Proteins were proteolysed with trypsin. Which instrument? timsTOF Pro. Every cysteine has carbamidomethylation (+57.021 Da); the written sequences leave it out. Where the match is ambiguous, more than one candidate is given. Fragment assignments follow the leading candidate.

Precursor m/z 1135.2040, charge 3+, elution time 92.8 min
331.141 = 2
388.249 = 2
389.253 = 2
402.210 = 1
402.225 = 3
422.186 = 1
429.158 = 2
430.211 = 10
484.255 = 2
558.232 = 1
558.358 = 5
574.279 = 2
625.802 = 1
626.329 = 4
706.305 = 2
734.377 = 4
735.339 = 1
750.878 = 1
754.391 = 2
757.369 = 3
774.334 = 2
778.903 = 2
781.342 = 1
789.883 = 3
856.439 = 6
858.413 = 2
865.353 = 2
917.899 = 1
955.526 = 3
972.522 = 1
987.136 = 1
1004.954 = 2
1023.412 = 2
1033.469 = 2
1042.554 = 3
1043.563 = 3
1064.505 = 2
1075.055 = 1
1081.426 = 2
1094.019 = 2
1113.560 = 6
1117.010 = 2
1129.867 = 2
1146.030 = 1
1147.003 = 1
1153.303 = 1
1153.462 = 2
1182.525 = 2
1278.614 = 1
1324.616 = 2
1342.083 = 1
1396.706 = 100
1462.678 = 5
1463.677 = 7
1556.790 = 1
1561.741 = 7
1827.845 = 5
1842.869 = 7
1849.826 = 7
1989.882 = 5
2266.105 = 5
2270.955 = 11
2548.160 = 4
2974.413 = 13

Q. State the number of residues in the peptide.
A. 32 residues in total.

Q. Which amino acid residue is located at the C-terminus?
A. The residue is lysine (K).

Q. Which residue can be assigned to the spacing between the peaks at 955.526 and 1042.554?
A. Taking the difference yields 87.028, in agreement with serine (S), residue mass 87.032.

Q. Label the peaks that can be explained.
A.
331.141  b3
388.249  y4
430.211  b4
558.358  y6
626.329  b6
734.377  y15(2+)
757.369  b7
856.439  b8
955.526  y9
1042.554  y10
1043.563  y10 isotope
1064.505  y21(2+)
1113.560  b10
1146.030  y22(2+)
1396.706  y14
1462.678  b13
1463.677  b13 isotope
1561.741  b14
1842.869  y18
1849.826  b16
1989.882  b18-H2O
2548.160  y24
2974.413  y28

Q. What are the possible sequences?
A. CGLVPVMVEQYDAVQCSAPGEASSYFAVAVAK (prob. 99%)

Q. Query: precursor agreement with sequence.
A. Calculated m/z: 1135.2051; error: -1.0 ppm.

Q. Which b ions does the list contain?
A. b3, b4, b6, b7, b8, b10, b13, b14 and b16.